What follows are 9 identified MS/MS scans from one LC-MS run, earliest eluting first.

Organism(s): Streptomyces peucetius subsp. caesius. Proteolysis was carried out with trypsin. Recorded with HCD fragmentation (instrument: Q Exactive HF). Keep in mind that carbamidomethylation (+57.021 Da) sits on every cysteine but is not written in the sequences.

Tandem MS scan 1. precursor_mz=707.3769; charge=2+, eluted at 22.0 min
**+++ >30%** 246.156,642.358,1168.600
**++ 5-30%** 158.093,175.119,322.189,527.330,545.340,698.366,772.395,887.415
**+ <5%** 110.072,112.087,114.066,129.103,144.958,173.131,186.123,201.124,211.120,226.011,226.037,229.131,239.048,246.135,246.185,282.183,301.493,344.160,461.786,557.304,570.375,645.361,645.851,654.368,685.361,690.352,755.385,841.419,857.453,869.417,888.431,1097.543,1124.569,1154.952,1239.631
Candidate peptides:
* VTVARDGGTPVDAR	90%
Modified residues: none; Matched intensity: 75%; Stretches of unproven order: V1-T2, V3-R5, G7-T9, P10-D12
Annotated peaks: 175.119 (y1) | 246.156 (y2) | 557.304 (y5) | 772.395 (y8) | 887.415 (y9) | 201.124 (b2) | 527.330 (b5) | 642.358 (b6) | 857.453 (b9) | 1168.600 (b12) | 1239.631 (b13) | 158.093 (y1-NH3) | 229.131 (y2-NH3) | 344.160 (y3-NH3) | 869.417 (y9-H2O) | 1097.543 (y11-NH3) | 282.183 (b3-H2O) | 173.131 (a2) | 698.366 (precursor-H2O^2) | 112.087 (immonium R-NH3)

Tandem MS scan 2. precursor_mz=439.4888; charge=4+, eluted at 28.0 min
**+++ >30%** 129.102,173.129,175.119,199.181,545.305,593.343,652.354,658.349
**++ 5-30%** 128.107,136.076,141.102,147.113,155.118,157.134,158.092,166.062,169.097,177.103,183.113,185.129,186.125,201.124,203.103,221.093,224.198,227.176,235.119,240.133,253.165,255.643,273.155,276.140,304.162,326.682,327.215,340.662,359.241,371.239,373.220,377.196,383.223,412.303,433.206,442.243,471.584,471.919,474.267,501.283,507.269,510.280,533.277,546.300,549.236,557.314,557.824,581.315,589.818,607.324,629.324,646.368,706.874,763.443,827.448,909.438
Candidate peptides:
* SIAAPHLRPEHIEER	99%
Modified residues: none; Matched intensity: 36%; Stretches of unproven order: S1-I2, P9-I12
Annotated peaks: 175.119 (y1) | 304.162 (y2) | 433.206 (y3) | 909.438 (y7) | 533.277 (y8^2) | 589.818 (y9^2) | 658.349 (y10^2) | 706.874 (y11^2) | 471.584 (y11^3) | 201.124 (b2) | 158.092 (y1-NH3) | 183.113 (b2-H2O) | 173.129 (a2) | 240.133 (int AAP) | 377.196 (int AAPH) | 471.919 (y11^3 13C)

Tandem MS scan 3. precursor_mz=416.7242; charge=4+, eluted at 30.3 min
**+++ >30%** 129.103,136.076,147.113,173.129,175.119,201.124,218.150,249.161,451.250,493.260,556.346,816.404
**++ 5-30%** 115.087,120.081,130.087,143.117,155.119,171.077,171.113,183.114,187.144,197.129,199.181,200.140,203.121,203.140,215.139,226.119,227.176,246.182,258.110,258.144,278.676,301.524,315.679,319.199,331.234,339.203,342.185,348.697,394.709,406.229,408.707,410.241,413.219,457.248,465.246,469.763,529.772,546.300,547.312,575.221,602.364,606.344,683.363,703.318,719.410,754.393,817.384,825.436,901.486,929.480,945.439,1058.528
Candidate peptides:
* LKDRDMGIELSSTAK	99%
Modified residues: none; Matched intensity: 34%; Stretches of unproven order: L1-G7
Annotated peaks: 147.113 (y1) | 218.150 (y2) | 319.199 (y3) | 406.229 (y4) | 493.260 (y5) | 606.344 (y6) | 816.404 (b7) | 408.707 (b7^2) | 929.480 (b8) | 465.246 (b8^2) | 1058.528 (b9) | 529.772 (b9^2) | 129.103 (y1-H2O) | 130.087 (y1-NH3) | 200.140 (y2-H2O) | 201.124 (y2-NH3) | 339.203 (b3-H2O) | 901.486 (a8)

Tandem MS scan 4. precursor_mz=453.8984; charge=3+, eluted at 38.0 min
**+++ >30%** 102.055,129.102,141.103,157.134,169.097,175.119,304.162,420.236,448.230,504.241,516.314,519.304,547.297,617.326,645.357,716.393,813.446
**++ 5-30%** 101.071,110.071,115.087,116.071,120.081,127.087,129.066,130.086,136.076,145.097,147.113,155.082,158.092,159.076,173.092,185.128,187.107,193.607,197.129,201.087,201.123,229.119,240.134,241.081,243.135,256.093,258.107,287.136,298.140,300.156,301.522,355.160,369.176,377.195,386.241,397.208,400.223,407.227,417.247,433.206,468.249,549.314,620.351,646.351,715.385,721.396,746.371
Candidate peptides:
* IDASVQELAEER	99%
Modified residues: none; Matched intensity: 32%; Stretches of unproven order: I1-D2, S4-Q6
Annotated peaks: 175.119 (y1) | 304.162 (y2) | 433.206 (y3) | 504.241 (y4) | 617.326 (y5) | 746.371 (y6) | 229.119 (b2) | 300.156 (b3) | 158.092 (y1-NH3) | 287.136 (y2-NH3) | 369.176 (b4-H2O) | 468.249 (b5-H2O) | 201.123 (a2) | 101.071 (immonium Q) | 102.055 (immonium E)
Probable co-eluting peptide: RGYAVPAEVLER [z=3] - 377.195 (b3) | 417.247 (y3) | 448.230 (b4) | 516.314 (y4) | 547.297 (b5) | 645.357 (y5) | 715.385 (b7) | 716.393 (y6) | 813.446 (y7)

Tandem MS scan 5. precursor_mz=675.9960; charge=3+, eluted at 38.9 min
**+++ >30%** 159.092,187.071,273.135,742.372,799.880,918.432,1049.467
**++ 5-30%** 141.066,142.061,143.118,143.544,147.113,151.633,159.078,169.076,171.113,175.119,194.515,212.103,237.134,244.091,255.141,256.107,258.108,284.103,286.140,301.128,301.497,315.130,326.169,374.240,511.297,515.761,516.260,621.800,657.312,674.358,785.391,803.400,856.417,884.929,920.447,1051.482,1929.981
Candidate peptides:
* GEAGIDGIAPDECAPLRER	99%
Modified residues: only the fixed ones; Matched intensity: 35%; Stretches of unproven order: G1-E2, G7-I8, P10-D11, E12-E18
Annotated peaks: 175.119 (y1) | 515.761 (y8^2) | 621.800 (y10^2) | 657.312 (y11^2) | 742.372 (y13^2) | 799.880 (y14^2) | 856.417 (y15^2) | 884.929 (y16^2) | 920.447 (y17^2) | 187.071 (b2) | 258.108 (b3) | 315.130 (b4) | 159.078 (a2) | 286.140 (int GID) | 516.260 (y8^2 13C)

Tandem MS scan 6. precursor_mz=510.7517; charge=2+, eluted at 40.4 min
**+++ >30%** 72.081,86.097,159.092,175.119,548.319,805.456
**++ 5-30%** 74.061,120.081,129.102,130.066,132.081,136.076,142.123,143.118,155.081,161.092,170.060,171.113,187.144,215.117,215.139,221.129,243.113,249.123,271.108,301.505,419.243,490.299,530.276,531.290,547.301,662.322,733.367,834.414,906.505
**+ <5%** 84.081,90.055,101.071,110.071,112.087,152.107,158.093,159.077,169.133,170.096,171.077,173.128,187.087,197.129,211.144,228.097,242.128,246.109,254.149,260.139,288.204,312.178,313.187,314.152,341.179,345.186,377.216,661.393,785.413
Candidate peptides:
* WTADQMLR	99%
Modified residues: none; Matched intensity: 38%; Stretches of unproven order: none
Annotated peaks: 175.119 (y1) | 288.204 (y2) | 419.243 (y3) | 547.301 (y4) | 662.322 (y5) | 733.367 (y6) | 834.414 (y7) | 158.093 (y1-NH3) | 530.276 (y4-NH3) | 260.139 (a2) | 74.061 (immonium T) | 86.097 (immonium L/I) | 101.071 (immonium Q) | 112.087 (immonium R-NH3) | 159.092 (immonium W)

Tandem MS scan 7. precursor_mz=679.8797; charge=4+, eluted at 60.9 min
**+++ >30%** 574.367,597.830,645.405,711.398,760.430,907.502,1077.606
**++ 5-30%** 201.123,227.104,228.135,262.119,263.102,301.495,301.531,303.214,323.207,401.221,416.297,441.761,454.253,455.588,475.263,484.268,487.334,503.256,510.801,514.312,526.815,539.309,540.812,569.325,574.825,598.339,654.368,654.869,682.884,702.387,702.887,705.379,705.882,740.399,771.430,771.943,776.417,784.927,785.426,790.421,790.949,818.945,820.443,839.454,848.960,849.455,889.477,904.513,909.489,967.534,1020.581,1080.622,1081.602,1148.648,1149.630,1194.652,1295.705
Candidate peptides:
* KTQRPEVAGLGGLGGFAGLFDASALKR	99%
Modified residues: none; Matched intensity: 85%; Stretches of unproven order: K1-R4, P5-E6, V7-G9, K26-R27
Annotated peaks: 303.214 (y2) | 416.297 (y3) | 487.334 (y4) | 574.367 (y5) | 645.405 (y6) | 323.207 (y6^2) | 760.430 (y7) | 907.502 (y8) | 454.253 (y8^2) | 1020.581 (y9) | 510.801 (y9^2) | 1077.606 (y10) | 539.309 (y10^2) | 1148.648 (y11) | 574.825 (y11^2) | 1295.705 (y12) | 705.379 (y14^2) | 790.421 (y16^2) | 818.945 (y17^2) | 514.312 (b4) | 740.399 (b6) | 967.534 (b9) | 484.268 (b9^2) | 1080.622 (b10) | 540.812 (b10^2) | 569.325 (b11^2) | 1194.652 (b12) | 597.830 (b12^2) | 654.368 (b13^2) | 682.884 (b14^2) | 455.588 (b14^3) | 711.398 (b15^2) | 784.927 (b16^2) | 820.443 (b17^2) | 848.960 (b18^2) | 889.477 (y8-H2O) | 475.263 (b9-H2O^2) | 702.387 (b15-H2O^2) | 702.887 (b15-NH3^2) | 776.417 (b16-NH3^2) | 227.104 (int PE) | 228.135 (int VAG) | 262.119 (int GGF) | 263.102 (int FD) | 654.869 (b13^2 13C) | 705.882 (y14^2 13C) | 785.426 (b16^2 13C) | 849.455 (b18^2 13C)

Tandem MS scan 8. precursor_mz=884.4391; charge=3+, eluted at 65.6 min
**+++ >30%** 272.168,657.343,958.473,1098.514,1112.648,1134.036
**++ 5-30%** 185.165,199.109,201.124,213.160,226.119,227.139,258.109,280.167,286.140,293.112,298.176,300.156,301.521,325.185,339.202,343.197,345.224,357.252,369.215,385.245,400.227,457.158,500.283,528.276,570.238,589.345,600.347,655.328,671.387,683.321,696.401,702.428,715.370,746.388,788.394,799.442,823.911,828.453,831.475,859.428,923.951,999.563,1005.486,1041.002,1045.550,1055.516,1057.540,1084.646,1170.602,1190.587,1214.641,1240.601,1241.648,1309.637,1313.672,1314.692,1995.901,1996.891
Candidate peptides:
* TAVIADAYEAAFDAAVSADERIEPR	90%
Modified residues: none; Matched intensity: 52%; Stretches of unproven order: T1-I4, A7-Y8, F12-D13, A14-D19, E20-E23, P24-R25
Annotated peaks: 272.168 (y2) | 799.442 (y6) | 400.227 (y6^2) | 1313.672 (y12) | 657.343 (y12^2) | 788.394 (y14^2) | 823.911 (y15^2) | 859.428 (y16^2) | 923.951 (y17^2) | 1041.002 (y19^2) | 1098.514 (y20^2) | 1134.036 (y21^2) | 385.245 (b4) | 1005.486 (b10) | 1190.587 (b23^2) | 1055.516 (y9-NH3) | 357.252 (a4) | 185.165 (int VI-CO) | 213.160 (int VI) | 258.109 (int ADA) | 293.112 (int YE) | 300.156 (int IAD) | 528.276 (int ERIE)
Probable co-eluting peptide: HGPLALIEPALPTVAIVPDDELLEK [z=3] - 589.345 (b6) | 702.428 (b7) | 831.475 (b8) | 958.473 (y8) | 999.563 (b10) | 1057.540 (y9) | 1112.648 (b11)

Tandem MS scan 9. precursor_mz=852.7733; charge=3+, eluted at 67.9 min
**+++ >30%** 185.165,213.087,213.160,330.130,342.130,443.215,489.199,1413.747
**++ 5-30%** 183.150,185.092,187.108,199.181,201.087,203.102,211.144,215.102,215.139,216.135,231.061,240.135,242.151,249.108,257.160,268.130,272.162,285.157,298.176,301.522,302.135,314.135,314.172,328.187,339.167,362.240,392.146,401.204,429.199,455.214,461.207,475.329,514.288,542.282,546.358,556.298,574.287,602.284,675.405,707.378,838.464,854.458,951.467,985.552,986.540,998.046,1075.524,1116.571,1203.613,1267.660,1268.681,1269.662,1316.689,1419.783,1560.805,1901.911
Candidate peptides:
* LVDDVLPDEFPLSMFYEALSKK	99%
Modified residues: none; Matched intensity: 77%; Stretches of unproven order: L1-V2, P7-E9, S20-K22
Annotated peaks: 362.240 (y3) | 475.329 (y4) | 546.358 (y5) | 675.405 (y6) | 838.464 (y7) | 985.552 (y8) | 1116.571 (y9) | 1203.613 (y10) | 1316.689 (y11) | 1413.747 (y12) | 707.378 (y12^2) | 1560.805 (y13) | 1901.911 (y16) | 951.467 (y16^2) | 213.160 (b2) | 328.187 (b3) | 443.215 (b4) | 542.282 (b5) | 185.165 (a2) | 514.288 (a5) | 183.150 (int LP-CO) | 185.092 (int PD-CO) | 187.108 (int VD-CO) | 201.087 (int EA) | 211.144 (int LP) | 213.087 (int PD) | 215.102 (int VD) | 216.135 (int SK) | 231.061 (int DD) | 272.162 (int ALS) | 298.176 (int PLS) | 314.172 (int EAL) | 330.130 (int VDD) | 342.130 (int PDE) | 392.146 (int DEF) | 401.204 (int EALS) | 429.199 (int VDDV) | 455.214 (int LPDE) | 489.199 (int PDEF)